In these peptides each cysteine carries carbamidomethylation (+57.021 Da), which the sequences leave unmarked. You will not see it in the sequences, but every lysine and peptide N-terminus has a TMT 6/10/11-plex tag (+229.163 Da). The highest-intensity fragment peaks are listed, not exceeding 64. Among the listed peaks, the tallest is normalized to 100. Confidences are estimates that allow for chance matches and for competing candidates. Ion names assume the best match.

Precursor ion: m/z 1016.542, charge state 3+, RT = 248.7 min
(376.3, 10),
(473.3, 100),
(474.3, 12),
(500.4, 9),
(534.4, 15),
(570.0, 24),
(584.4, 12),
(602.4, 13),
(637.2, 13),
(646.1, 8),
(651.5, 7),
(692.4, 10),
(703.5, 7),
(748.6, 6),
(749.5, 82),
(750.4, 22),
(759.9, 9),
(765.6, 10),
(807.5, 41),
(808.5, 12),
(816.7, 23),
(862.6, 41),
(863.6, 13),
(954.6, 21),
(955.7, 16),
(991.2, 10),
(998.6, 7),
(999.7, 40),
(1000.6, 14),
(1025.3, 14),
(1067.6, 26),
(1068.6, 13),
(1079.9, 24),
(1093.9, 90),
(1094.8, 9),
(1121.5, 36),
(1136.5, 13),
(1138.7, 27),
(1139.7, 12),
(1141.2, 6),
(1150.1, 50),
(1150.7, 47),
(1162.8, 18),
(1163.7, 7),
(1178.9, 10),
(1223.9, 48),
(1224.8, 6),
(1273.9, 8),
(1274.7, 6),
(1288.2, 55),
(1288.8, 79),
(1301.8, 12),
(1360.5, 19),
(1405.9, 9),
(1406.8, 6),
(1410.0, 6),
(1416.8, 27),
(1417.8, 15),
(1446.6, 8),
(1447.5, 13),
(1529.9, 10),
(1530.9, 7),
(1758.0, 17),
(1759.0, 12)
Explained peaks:
376.3  y1
473.3  y2
474.3  y2 isotope
500.4  y6 2+
534.4  b7 2+
570.0  b8 2+
584.4  y3-H2O
602.4  y3
646.1  y8 2+
651.5  b9 2+
692.4  b4
703.5  y9 2+
749.5  y4
750.4  y4 isotope
759.9  y10 2+
765.6  b11 2+
807.5  b5
808.5  b5 isotope
816.7  y11 2+
862.6  y5
863.6  y5 isotope
954.6  b6
991.2  y14 2+
999.7  y6
1000.6  y6 isotope
1025.3  b15 2+
1067.6  b7
1068.6  b7 isotope
1093.9  b16 2+
1121.5  y16 2+
1138.7  b8
1139.7  b8 isotope
1141.2  b17-H2O 2+
1150.1  b17 2+
1162.8  y7
1163.7  y7 isotope
1178.9  y17 2+
1223.9  b18 2+
1288.2  b19 2+
1301.8  b9
1360.5  y20 2+
1405.9  y9
1406.8  y9 isotope
1416.8  b10
1417.8  b10 isotope
1529.9  b11
1530.9  b11 isotope
1758.0  b13
1759.0  b13 isotope
Sequence: VTYVDFLAYDILDQYHIFEPK
Match probability: 0.99
Other candidates: none close
Modified residues: only the fixed ones; Calculated monoisotopic mass: 3046.6098 Da

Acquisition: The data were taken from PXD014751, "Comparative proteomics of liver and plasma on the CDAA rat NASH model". The specimen is from Rattus norvegicus. Sample conditions: strain: Han Wistar (RjHan:WI); time: 12 weeks on diet; diet: CDAA and CSAA animals mixed in one TMT plex. Proteins were proteolysed with trypsin. Instrument = Orbitrap Fusion Lumos; fragmentation = CID. Fragments were measured at unit resolution, so match them within 0.5 m/z.